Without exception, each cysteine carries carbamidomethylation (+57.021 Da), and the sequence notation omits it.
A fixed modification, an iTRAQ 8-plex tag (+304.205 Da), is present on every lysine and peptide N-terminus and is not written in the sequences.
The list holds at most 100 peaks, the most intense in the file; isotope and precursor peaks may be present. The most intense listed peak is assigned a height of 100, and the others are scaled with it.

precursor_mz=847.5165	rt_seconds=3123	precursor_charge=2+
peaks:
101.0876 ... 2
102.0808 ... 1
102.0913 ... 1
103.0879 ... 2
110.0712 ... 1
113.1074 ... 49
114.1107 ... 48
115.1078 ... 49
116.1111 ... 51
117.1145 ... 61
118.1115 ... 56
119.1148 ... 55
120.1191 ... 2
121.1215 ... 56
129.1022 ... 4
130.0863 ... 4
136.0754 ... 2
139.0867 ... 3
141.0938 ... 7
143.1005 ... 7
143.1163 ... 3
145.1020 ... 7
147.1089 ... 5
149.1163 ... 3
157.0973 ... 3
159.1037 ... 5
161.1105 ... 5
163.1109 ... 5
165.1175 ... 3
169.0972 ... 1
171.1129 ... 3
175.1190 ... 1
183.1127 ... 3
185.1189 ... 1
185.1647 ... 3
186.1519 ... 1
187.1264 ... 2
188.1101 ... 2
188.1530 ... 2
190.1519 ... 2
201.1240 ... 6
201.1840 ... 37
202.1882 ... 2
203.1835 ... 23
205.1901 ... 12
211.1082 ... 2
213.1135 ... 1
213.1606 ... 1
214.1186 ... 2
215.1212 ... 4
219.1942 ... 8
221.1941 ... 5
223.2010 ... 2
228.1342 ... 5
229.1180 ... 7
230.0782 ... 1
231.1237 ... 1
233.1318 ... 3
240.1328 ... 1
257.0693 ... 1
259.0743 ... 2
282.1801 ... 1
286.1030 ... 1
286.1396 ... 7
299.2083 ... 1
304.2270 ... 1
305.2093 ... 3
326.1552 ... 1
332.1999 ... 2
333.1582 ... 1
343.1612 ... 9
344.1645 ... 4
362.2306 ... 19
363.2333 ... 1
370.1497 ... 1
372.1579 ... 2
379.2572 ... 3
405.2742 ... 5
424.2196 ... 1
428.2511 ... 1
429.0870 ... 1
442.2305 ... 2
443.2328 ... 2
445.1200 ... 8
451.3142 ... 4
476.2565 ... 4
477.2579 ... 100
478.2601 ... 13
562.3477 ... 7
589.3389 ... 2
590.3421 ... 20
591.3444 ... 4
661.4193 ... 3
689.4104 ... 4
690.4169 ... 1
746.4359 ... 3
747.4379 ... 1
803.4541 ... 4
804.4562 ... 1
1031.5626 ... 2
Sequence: GDLVGGLDIVK (high)
Formula: C62[13C]14H132N18[15N]2O22; Matched intensity: 72%; Measured neutral mass: 1693.018 Da
Interpreted peaks:
y1: 451.3142
b1: 362.2306
b2: 477.2579
b3: 590.3421
b4: 689.4104
b5: 746.4359
b6: 803.4541
b8: 1031.5626
a3: 562.3477
a4: 661.4193
int. VGG: 214.1186
int. GGL: 228.1342
int. GLD: 286.1396
int. GGLD: 343.1612
whole tag: 305.2093
reporter ion: 113.1074
reporter ion: 114.1107
reporter ion: 115.1078
reporter ion: 116.1111
reporter ion: 117.1145
reporter ion: 118.1115
reporter ion: 119.1148
reporter ion: 120.1191
reporter ion: 121.1215
int. GGLD iso1: 344.1645
b1 iso1: 363.2333
b2 iso1: 478.2601
b3 iso1: 591.3444
b4 iso1: 690.4169
b5 iso1: 747.4379
b6 iso1: 804.4562

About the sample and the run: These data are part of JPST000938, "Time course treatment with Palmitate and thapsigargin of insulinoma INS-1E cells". Material from Rattus rattus was analysed. Recorded for this sample: material: INS-1E insulinoma cells; strain: INS-1E. Proteolysis was carried out with trypsin. Note that the data were acquired on LTQ Orbitrap Velos with HCD fragmentation.